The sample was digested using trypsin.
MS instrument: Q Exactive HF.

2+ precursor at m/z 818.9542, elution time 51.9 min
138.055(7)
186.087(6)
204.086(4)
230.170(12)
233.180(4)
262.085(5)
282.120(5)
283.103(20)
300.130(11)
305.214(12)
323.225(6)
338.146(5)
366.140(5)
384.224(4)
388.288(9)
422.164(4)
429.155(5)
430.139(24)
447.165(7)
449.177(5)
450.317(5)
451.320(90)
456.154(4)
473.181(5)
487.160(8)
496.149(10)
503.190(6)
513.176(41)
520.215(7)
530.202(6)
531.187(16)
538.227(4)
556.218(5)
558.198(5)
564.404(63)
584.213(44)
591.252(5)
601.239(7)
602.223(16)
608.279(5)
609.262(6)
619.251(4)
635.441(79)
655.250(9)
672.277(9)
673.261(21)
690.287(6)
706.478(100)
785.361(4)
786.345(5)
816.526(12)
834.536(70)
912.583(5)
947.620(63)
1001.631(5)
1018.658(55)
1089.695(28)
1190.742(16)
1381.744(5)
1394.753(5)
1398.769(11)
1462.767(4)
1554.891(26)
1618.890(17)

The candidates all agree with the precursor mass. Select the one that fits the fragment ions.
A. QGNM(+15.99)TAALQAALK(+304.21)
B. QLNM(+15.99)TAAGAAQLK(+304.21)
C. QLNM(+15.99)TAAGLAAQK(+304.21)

A

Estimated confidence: near certain, 99%
Fragment ions:
m/z 451.32: y1
m/z 564.40: y2
m/z 635.44: y3
m/z 706.48: y4
m/z 834.54: y5
m/z 947.62: y6
m/z 1018.66: y7
m/z 1089.70: y8
m/z 1190.74: y9
m/z 186.09: b2
m/z 300.13: b3
m/z 447.17: b4
m/z 619.25: b6
m/z 690.29: b7
m/z 1001.63: y7-NH3
m/z 282.12: b3-H2O
m/z 283.10: b3-NH3
m/z 429.16: b4-H2O
m/z 430.14: b4-NH3
m/z 530.20: b5-H2O
m/z 531.19: b5-NH3
m/z 601.24: b6-H2O
m/z 602.22: b6-NH3
m/z 672.28: b7-H2O
m/z 673.26: b7-NH3
m/z 785.36: b8-H2O
m/z 786.35: b8-NH3
m/z 591.25: a6
m/z 262.09: internal NM(+15.99)
m/z 384.22: internal AALQ
m/z 305.21: cleaved tag